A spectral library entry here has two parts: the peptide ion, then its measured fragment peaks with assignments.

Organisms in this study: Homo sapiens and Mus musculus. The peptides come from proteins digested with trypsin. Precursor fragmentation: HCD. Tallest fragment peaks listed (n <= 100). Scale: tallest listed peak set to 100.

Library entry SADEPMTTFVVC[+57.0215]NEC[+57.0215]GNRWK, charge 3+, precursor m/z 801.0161
110.072	5	?
111.109	4	?
111.164	3	?
120.081	6	F immonium
129.102	8	y(1)-H2O
130.087	3	y(1)-NH3
131.081	58	a(2)
136.076	4	?
147.113	8	y(1)
153.102	6	?
159.076	43	b(2)
159.092	3	W immonium
175.121	4	?
185.057	4	?
187.072	4	int. AD
199.072	3	?
201.105	10	int. PM-CO
202.118	3	?
204.134	4	?
217.083	9	int. DE-CO
229.100	11	int. PM
245.076	28	int. DE
256.095	3	b(3)-H2O
274.103	61	b(3)
274.139	3	?
305.183	9	?
312.139	6	int. PMT-H2O
317.219	3	?
330.148	10	int. PMT
332.164	3	?
333.192	3	y(2)
340.127	3	?
342.132	4	int. DEP
350.173	4	int. TTF
375.154	9	a(4)
385.137	5	b(4)-H2O
403.148	10	b(4)
413.183	4	?
431.199	4	int. PMTT
449.239	3	int. TTFV
527.352	4	?
550.271	6	?
560.254	5	?
578.271	7	?
586.315	3	y(4)-NH3
612.259	7	y(9) 2+
659.326	3	?
660.347	4	y(5)
660.980	4	?
661.320	8	?
661.794	6	y(10) 2+
666.977	9	?
677.339	7	?
686.428	6	?
692.325	3	?
711.330	9	y(11) 2+
769.406	6	?
772.445	3	?
773.399	3	?
776.403	5	?
782.412	5	?
783.426	5	?
784.857	16	y(12) 2+
785.876	3	?
791.410	4	?
820.390	6	y(6)
834.367	3	?
835.383	20	y(13) 2+
877.410	4	?
885.905	37	y(14) 2+
947.450	5	?
949.433	6	y(7)
951.426	20	y(15) 2+
954.455	3	?
965.571	6	?
966.090	3	?
968.935	3	?
979.570	6	?
985.992	3	?
990.951	7	y(16)-H2O 2+
991.450	11	y(16)-NH3 2+
999.951	100	y(16) 2+
1037.502	5	?
1055.479	7	y(17)-H2O 2+
1063.475	11	y(8)
1074.565	7	?
1108.557	3	?
1121.991	16	y(18) 2+
1195.572	3	?
1206.490	4	y(9)-NH3
1223.503	37	y(9)
1284.703	4	?
1305.551	5	y(10)-NH3
1322.570	29	y(10)
1324.563	3	?
1421.634	17	y(11)
1568.708	12	y(12)
1569.743	7	?
1669.782	7	y(13)
1770.818	4	y(14)
Estimated probability: 0.99

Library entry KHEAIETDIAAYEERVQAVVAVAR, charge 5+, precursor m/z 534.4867
110.071	21	H immonium
113.773	8	?
115.087	12	int. AA-CO
120.081	51	?
127.087	9	?
129.066	9	?
129.102	41	?
130.086	17	?
136.075	72	Y immonium
143.080	9	int. AA
143.118	27	int. AV-CO
145.061	9	?
147.113	25	?
155.082	10	?
158.093	10	y(1)-NH3
158.883	8	?
159.091	8	?
171.113	24	int. AV
173.130	14	?
175.119	29	y(1)
201.123	21	?
204.133	9	?
215.141	15	?
219.113	10	?
220.287	9	?
242.148	9	int. AVA
246.155	16	y(2)
258.168	14	y(5) 2+
276.170	12	?
345.224	25	y(3)
416.263	79	y(4)
462.722	55	b(8) 2+
463.230	19	?
498.245	8	?
505.275	12	?
513.263	8	?
515.330	100	y(5)
519.270	25	b(9) 2+
524.767	11	?
525.757	10	?
545.777	12	b(10)-H2O 2+
554.785	22	b(10) 2+
555.290	25	b(10) 2+ isotope
590.303	30	b(11) 2+
599.357	19	y(11) 2+
642.318	13	?
663.878	28	y(12) 2+
713.365	16	?
737.397	15	?
745.401	27	y(13) 2+
780.925	27	y(14) 2+
805.383	17	?
816.458	13	y(15) 2+
876.429	29	?
924.436	33	b(8)
928.475	14	b(16) 2+
928.949	11	?
947.453	24	?
1028.016	18	b(18) 2+
1028.519	35	b(18) 2+ isotope
1108.565	12	b(10)
1860.075	10	?
Estimated probability: 0.99

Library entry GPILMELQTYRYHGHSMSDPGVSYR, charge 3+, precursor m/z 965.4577
110.071	5	H immonium
127.087	12	a(2)
129.102	4	?
147.112	3	?
155.081	23	b(2)
155.096	2	?
175.119	4	y(1)
183.148	3	int. PI-CO
211.143	2	int. PI
240.171	8	a(3)
250.155	2	b(3)-H2O
268.165	22	b(3)
336.228	3	?
353.254	8	a(4)
371.210	2	?
381.251	5	b(4)
436.294	2	?
484.295	2	a(5)
512.291	3	b(5)
613.345	2	?
641.332	6	b(6)
646.788	4	y(12) 2+
678.203	3	?
678.356	100	y(6)
678.508	2	?
715.321	2	y(13) 2+
754.410	3	b(7)
787.903	2	?
795.374	2	?
801.906	2	b(13) 2+
830.425	4	b(14) 2+
830.911	2	?
838.712	3	?
839.388	2	?
874.899	4	y(15) 2+
876.405	9	y(22) 3+
880.424	4	y(8)
884.948	7	?
898.949	6	b(15) 2+
900.485	3	?
914.110	3	y(23) 3+
928.467	2	?
933.463	4	b(16)-H2O 2+
942.471	3	b(16) 2+
942.961	2	?
946.457	5	y(24) 3+
947.147	2	?
947.435	2	y(16)-H2O 2+
956.434	6	y(16) 2+
958.790	2	?
959.466	10	prec-H2O 3+
959.786	16	prec-NH3 3+
975.437	3	?
998.445	3	y(17)-NH3 2+
1006.957	9	y(17) 2+
1008.499	2	?
1011.460	5	y(9)
1062.471	5	y(18)-NH3 2+
1070.986	17	y(18) 2+
1071.475	14	?
1098.492	11	y(10)
1099.517	2	?
1100.008	5	b(19)-H2O 2+
1100.510	8	b(19)-NH3 2+
1108.519	2	?
1109.018	35	b(19) 2+
1109.506	25	?
1127.528	19	y(19) 2+
1128.015	15	?
1183.043	4	y(20)-H2O 2+
1186.028	2	?
1192.047	24	y(20) 2+
1235.556	4	y(11)
1248.562	3	y(21)-H2O 2+
1249.057	5	y(21)-NH3 2+
1257.567	39	y(21) 2+
1258.533	6	?
1292.565	6	y(12)
1293.552	3	?
1302.682	3	b(11)
1303.667	2	?
1305.607	3	y(22)-NH3 2+
1306.084	3	?
1314.109	23	y(22) 2+
1335.570	3	?
1370.644	10	y(23) 2+
1371.568	2	?
1385.594	2	?
1463.616	5	?
1465.727	3	?
1559.734	2	?
1576.689	5	?
1577.724	2	?
1602.808	6	b(13)
1659.836	5	b(14)
1705.737	5	?
1706.768	3	?
1836.778	10	?
1949.828	4	?
1950.888	3	?
Estimated probability: 0.99

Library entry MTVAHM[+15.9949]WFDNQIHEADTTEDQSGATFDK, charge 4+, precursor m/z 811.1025
110.071	24	H immonium
120.081	37	F immonium
129.102	24	y(1)-H2O
130.086	12	y(1)-NH3
133.043	18	?
133.060	10	?
136.075	27	?
147.113	25	y(1)
160.079	9	?
199.072	8	?
204.080	8	?
227.066	14	int. ED-H2O
233.095	9	b(2)
233.165	39	?
244.093	18	int. DQ
245.077	7	int. ED
261.157	8	?
262.138	20	y(2)
347.100	11	?
409.207	26	y(3)
418.200	7	y(8)-H2O 2+
421.187	11	?
510.256	22	y(4)
540.258	10	b(5)
581.290	11	y(5)
638.313	66	y(6)
687.292	9	b(6)
689.284	13	b(11) 2+
694.310	7	?
707.322	10	y(7)-H2O
725.348	100	y(7)
752.030	7	?
782.362	10	?
801.391	11	?
802.375	15	?
805.395	11	?
814.353	16	b(13) 2+
814.866	10	?
824.411	12	?
824.729	8	?
835.364	8	?
835.947	11	?
836.369	37	y(8)-NH3
853.405	22	y(8)
873.386	12	b(7)
878.880	11	b(14) 2+
879.096	13	?
879.379	19	b(14) 2+ isotope
882.395	11	?
889.387	9	?
893.469	10	?
896.401	7	?
897.396	8	?
906.402	9	?
914.402	14	b(15) 2+
917.431	9	?
935.438	9	?
939.418	7	?
939.908	10	?
940.792	8	?
941.112	12	?
950.003	7	?
968.434	40	y(9)
971.916	48	b(16) 2+
981.443	8	?
988.449	10	?
992.539	9	?
994.133	17	?
1000.950	7	?
1010.458	8	?
1013.427	29	b(17)-H2O 2+
1014.491	18	?
1015.016	10	?
1022.445	21	b(17) 2+
1022.932	23	?
1041.951	10	?
1054.957	26	?
1063.964	32	b(18)-H2O 2+
1072.042	17	?
1072.977	12	b(18) 2+
1079.456	9	y(10)-H2O
1097.473	15	y(10)
1121.591	20	?
1128.501	11	?
1128.986	10	b(19)-NH3 2+
1135.465	8	b(9)
1136.064	11	?
1136.574	18	?
1137.483	17	b(19) 2+
1194.996	12	b(20) 2+
1195.500	25	b(20) 2+ isotope
1200.584	15	?
1236.120	15	?
1236.603	16	?
1259.536	7	?
1318.128	8	?
1376.127	8	?
1377.562	10	b(11)
1490.645	15	b(12)
1491.668	8	?
Estimated probability: 0.98

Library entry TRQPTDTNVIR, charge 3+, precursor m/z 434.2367
110.071	29	?
112.088	15	R-NH3 immonium
115.086	11	?
120.082	15	?
126.091	21	?
129.102	100	?
130.086	27	?
131.082	10	?
136.076	86	?
141.888	11	?
143.703	11	?
147.113	46	?
155.053	9	?
171.113	18	?
173.091	12	?
173.129	30	?
175.118	65	y(1)
181.097	12	?
185.166	10	?
199.108	15	?
201.123	31	?
207.113	51	?
226.119	14	?
235.109	13	?
240.135	24	?
241.131	12	b(2)-NH3
251.068	12	?
258.154	14	b(2)
259.670	9	?
260.198	24	?
269.659	34	?
283.655	10	b(5)-H2O 2+
288.203	27	y(2)
292.662	10	b(5) 2+
299.184	24	?
308.598	11	?
313.181	24	?
319.164	12	?
355.733	20	?
366.671	14	?
370.204	35	?
381.534	17	?
386.215	44	b(3)
387.212	16	?
387.271	23	y(3)
398.205	16	?
474.254	14	?
501.314	35	y(4)
528.320	23	?
602.364	22	y(5)
615.299	17	?
625.357	13	?
632.329	18	?
637.319	20	?
643.340	11	?
699.350	27	b(6)
717.387	38	y(6)
844.454	21	?
Estimated probability: 0.99